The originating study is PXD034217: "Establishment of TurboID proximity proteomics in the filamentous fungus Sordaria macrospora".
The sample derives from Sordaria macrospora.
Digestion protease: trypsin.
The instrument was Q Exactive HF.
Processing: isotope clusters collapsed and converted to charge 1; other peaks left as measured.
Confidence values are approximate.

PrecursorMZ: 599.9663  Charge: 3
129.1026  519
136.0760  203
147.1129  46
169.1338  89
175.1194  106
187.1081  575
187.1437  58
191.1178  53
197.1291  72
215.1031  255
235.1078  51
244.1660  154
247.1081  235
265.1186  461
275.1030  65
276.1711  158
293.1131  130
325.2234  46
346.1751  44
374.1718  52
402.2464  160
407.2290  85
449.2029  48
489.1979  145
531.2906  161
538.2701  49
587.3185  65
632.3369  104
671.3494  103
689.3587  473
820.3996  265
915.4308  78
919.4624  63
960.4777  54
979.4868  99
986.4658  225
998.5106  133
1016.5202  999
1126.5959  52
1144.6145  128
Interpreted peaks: 175.1194 [y1], 402.2464 [y3], 531.2906 [y4], 632.3369 [y5], 689.3587 [y6], 820.3996 [y7], 919.4624 [y8], 1016.5202 [y9], 1144.6145 [y10], 293.1131 [b2], 671.3494 [y6-H2O], 998.5106 [y9-H2O], 1126.5959 [y10-H2O], 275.1030 [b2-H2O], 374.1718 [b3-H2O], 489.1979 [b4-H2O], 960.4777 [b8-H2O], 265.1186 [a2], 169.1338 [PV-CO internal], 187.1081 [VD-CO internal], 197.1291 [PV internal], 215.1031 [VD internal], 276.1711 [FK internal], 325.2234 [KPV internal], 136.0760 [imm(Y)]
Best candidate: EYVDFKPVMGTELNR [0.99]
Mods: none
Formula: C80H124N20O25S
Calculated monoisotopic mass: 1796.8767 Da
Error: +0.2 ppm
Cleavages seen: 10 of 14
Protein match: 4-amino-5-hydroxymethyl-2-methylpyrimidine phosphate synthase (SMACR_07852, A0A8S8ZRN8)
Location: 241-255
Precursor neutral mass: 1796.877 Da